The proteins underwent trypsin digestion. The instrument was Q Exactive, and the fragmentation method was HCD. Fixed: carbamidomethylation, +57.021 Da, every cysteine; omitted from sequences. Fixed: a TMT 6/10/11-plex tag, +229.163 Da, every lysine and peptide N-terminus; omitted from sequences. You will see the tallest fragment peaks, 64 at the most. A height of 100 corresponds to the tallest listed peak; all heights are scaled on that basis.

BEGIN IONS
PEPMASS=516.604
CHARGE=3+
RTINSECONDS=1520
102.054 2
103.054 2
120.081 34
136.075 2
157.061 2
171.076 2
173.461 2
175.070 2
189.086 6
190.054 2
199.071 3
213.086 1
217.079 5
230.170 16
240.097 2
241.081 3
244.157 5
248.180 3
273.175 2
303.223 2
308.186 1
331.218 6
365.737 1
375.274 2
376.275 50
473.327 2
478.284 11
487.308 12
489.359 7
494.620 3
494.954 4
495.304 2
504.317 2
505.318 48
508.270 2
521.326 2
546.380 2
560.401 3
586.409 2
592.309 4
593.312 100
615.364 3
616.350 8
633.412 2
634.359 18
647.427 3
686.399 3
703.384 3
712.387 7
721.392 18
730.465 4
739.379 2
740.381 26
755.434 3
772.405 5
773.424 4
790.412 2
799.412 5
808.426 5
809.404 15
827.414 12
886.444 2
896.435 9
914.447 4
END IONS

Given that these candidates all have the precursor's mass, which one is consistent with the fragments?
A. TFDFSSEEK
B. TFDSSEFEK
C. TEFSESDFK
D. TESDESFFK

Option A, TFDFSSEEK. How many b and y ions match? 11 for A, 6 for B, 2 for C and 2 for D.

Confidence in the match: 99%
Fragment matches: 102.054 is immonium E | 120.081 is immonium F | 157.061 is int. SS-H2O | 175.070 is int. SS | 230.170 is whole tag | 244.157 is y2-H2O^2 | 303.223 is a1 | 331.218 is b1 | 376.275 is y1 | 478.284 is b2 | 487.308 is y2-H2O | 505.318 is y2 | 593.312 is b3 | 616.350 is y3-H2O | 634.359 is y3 | 703.384 is y4-H2O | 712.387 is a4 | 721.392 is y4 | 740.381 is b4 | 790.412 is y5-H2O | 799.412 is a5 | 808.426 is y5 | 809.404 is b5-H2O | 827.414 is b5 | 886.444 is a6 | 896.435 is b6-H2O | 914.447 is b6